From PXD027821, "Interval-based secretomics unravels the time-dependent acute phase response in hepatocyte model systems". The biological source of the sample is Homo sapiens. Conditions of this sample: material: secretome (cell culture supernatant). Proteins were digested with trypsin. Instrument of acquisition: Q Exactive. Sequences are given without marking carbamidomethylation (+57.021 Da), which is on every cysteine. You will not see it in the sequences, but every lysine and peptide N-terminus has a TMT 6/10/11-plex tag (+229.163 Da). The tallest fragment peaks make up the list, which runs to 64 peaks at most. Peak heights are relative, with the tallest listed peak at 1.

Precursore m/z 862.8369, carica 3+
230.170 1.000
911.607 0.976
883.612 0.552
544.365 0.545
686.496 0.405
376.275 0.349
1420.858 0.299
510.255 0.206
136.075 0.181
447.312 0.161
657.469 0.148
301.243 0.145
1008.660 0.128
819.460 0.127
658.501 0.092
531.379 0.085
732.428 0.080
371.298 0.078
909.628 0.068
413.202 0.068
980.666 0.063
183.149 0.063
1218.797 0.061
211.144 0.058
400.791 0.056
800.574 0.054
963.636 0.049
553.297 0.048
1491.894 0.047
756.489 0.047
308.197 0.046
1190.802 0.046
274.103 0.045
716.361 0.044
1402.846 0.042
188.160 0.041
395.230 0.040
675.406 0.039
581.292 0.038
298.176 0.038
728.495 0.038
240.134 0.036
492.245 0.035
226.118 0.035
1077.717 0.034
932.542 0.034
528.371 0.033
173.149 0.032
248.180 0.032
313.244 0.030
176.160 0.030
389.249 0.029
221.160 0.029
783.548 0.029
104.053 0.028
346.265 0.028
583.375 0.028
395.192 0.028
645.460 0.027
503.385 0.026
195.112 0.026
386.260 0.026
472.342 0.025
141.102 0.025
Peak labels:
376.275 y1
447.312 y2
544.365 y3
675.406 y4
732.428 y5
819.460 y6
932.542 y7
686.496 b2
783.548 b3
911.607 b4
1008.660 b5
1218.797 b7
1420.858 b9
1491.894 b10
1402.846 b9-H2O
301.243 a1
658.501 a2
883.612 a4
980.666 a5
1190.802 a7
183.149 PL-CO internal
195.112 PP internal
211.144 PL internal
226.118 PQ internal
274.103 SDA internal
298.176 PLS internal
308.197 PPL internal
395.230 PPLS internal
413.202 PLSD internal
510.255 PPLSD internal
581.292 PPLSDA internal
583.375 KPQ internal
104.053 immonium M
136.075 immonium Y
230.170 intact tag
Rank 1: VKPQPPLSDAYLSGMPAK
Confidence: very high, 99%
Other contenders: n/a
Error: +1.1 ppm | Cleavages seen: 14 of 17 | From protein: Large proline-rich protein BAG6 (BAG6, P46379) | Protein positions: 1032-1049 | Residues the ladder does not order: V1-K2, P6-L7, S8-D9